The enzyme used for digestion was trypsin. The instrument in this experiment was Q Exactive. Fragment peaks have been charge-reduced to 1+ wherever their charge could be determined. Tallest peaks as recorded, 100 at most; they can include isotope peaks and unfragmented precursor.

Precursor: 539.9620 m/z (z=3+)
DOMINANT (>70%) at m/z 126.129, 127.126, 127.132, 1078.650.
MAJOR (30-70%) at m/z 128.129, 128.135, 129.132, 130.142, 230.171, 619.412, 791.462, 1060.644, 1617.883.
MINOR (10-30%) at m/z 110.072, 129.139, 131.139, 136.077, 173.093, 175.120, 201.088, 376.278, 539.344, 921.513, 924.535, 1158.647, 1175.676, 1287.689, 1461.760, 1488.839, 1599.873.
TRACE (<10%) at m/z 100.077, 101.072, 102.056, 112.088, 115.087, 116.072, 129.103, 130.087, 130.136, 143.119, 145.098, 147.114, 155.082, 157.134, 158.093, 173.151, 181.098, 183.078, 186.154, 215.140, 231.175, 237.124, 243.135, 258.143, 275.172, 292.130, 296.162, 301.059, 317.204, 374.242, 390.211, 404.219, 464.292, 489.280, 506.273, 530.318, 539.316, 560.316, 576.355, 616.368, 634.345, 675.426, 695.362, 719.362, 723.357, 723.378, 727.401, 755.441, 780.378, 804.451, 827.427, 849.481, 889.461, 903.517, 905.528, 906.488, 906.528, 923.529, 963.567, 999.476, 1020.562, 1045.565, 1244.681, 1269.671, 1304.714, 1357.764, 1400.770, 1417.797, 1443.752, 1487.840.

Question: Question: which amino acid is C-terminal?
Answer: R = arginine.

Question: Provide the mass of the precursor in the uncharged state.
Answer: Result 1616.864 Da; calc: (m/z − 1.00728) × 3.

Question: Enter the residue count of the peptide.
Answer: Residue count: 12.

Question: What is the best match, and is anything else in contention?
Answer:
  EAIELRDGDK(tmt)SR (very high)

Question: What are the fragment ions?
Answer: 127.126 is reporter ion | 126.129 is reporter ion | 127.132 is reporter ion | 1617.883 is p | 128.129 is reporter ion | 130.142 is reporter ion | 230.171 is intact tag | 128.135 is reporter ion | 791.462 is y5 | 129.132 is reporter ion | 619.412 is y3 | 175.120 is y1 | 129.139 is reporter ion | 1175.676 is y8 | 1287.689 is y9-NH3 | 173.093 is a2 | 1488.839 is y11 | 131.139 is reporter ion | 1158.647 is y8-NH3 | 201.088 is b2 | 102.056 is a1 | 1400.770 is y10-NH3 | 827.427 is b7 | 1443.752 is b11 | 112.088 is imm R-NH3 | 158.093 is y1-NH3 | 999.476 is b9 | 906.488 is y6 | 1417.797 is y10 | 130.136 is reporter ion | 183.078 is b2-H2O | 231.175 is intact tag 13C | 1045.565 is y7-NH3 | 530.318 is internal-GDK(tmt) | 889.461 is y6-NH3 | 296.162 is b3-H2O | 1304.714 is y9